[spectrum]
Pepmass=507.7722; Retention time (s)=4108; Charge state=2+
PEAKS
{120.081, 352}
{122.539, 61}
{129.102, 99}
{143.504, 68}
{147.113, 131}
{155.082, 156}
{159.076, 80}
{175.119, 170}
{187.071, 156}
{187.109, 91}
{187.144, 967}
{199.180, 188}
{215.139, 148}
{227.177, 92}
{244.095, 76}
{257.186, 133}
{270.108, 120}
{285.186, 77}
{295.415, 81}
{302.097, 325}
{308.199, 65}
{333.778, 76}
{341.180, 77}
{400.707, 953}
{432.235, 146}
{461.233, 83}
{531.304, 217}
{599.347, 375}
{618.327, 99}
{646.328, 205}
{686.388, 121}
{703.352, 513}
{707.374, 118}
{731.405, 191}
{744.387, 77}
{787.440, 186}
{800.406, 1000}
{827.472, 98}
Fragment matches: 175.119 y1+, 432.235 y3+, 531.304 y4+, 646.328 y5+, 703.352 y6+, 800.406 y7+, 400.707 y7++, 215.139 b2+, 187.144 a2+, 155.082 int. PG, 270.108 int. PGD
Ranking:
1. TLPGDVAWR (prob. 0.99)
PTMs: none
Elemental formula: C46H71N13O13
Bond coverage: 6 of 8
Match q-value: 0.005
Protein match: Alanine--tRNA ligase (RvY_15107-1, A0A1D1W0P8)
Location: 405-413
Observed mass: 1013.530 Da
Stretches of unproven order: T1-L2, A7-W8

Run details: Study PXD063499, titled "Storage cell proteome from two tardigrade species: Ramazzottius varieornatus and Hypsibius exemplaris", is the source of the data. The study's record names Ramazzottius varieornatus and Hypsibius exemplaris. The digesting enzyme was trypsin. Instrument: Orbitrap Exploris 480, HCD.